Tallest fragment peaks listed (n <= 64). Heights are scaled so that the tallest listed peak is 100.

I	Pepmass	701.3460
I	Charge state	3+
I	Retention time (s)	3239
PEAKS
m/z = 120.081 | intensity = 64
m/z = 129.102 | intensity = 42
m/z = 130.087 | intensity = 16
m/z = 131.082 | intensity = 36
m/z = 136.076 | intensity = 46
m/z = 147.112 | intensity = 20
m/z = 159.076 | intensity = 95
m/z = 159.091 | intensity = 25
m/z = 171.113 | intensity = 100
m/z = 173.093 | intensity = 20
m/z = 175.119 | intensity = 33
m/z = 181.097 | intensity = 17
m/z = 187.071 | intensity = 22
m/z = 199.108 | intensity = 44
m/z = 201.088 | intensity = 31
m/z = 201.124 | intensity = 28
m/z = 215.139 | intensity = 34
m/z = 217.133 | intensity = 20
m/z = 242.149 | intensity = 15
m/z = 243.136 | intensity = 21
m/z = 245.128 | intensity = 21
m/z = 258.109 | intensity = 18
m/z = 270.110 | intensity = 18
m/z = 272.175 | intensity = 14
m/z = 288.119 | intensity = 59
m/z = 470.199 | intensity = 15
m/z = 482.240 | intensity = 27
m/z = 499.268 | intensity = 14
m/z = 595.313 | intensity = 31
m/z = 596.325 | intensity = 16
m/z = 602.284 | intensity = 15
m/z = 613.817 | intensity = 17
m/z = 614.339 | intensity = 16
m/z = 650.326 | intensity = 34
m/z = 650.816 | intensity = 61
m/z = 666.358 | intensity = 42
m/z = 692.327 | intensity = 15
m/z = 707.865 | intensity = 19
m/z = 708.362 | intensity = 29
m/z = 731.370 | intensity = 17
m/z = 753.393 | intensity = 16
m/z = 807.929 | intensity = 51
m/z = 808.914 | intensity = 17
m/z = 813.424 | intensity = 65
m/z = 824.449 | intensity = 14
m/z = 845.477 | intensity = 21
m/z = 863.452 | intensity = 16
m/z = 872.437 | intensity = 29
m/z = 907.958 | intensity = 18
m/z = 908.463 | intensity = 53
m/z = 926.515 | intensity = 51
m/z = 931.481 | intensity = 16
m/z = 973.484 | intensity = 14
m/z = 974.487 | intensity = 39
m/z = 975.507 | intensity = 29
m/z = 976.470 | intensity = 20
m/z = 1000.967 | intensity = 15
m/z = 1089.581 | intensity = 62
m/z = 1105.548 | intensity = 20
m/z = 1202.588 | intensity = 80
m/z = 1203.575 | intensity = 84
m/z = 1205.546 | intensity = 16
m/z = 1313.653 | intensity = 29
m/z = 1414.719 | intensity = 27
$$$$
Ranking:
#1 TGEAESITSHYLFALGSYR | almost certain, 99%
Formula: C94H140N24O31
Theoretical neutral mass: 2101.0116 Da
Precursor neutral mass: 2101.016 Da
Explained peaks: imm F (120.08), a2 (131.08), imm Y (136.08), b2 (159.08), int. LG (171.11), int. EA-CO (173.09), y1 (175.12), int. GE (187.07), int. EA (201.09), int. SI (201.12), int. IT (215.14), int. ALG (242.15), int. GEA (258.11), b3-H2O (270.11), b3 (288.12), y4 (482.24), y5 (595.31), y10++ (613.82), y6 (666.36), y12++ (707.87), y12++ isotope (708.36), y14++ (807.93), y7 (813.42), y15++ (872.44), y16++ (907.96), y8 (926.52), y9 (1089.58), y11 (1313.65), y12 (1414.72)

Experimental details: Proteomic comparison of mechanical injury-induced cysts and early stolons of the immortal jellyfish Turritopsis sp., focusing on extracellular signal sensing and translation initiation. Three biological replicates of each stage were analysed label-free. Experimental condition: organism: Turritopsis sp; material: early stolon; treatment: mechanical injury. Peptides were generated by digestion with trypsin. Recorded with HCD fragmentation (instrument: LTQ Orbitrap).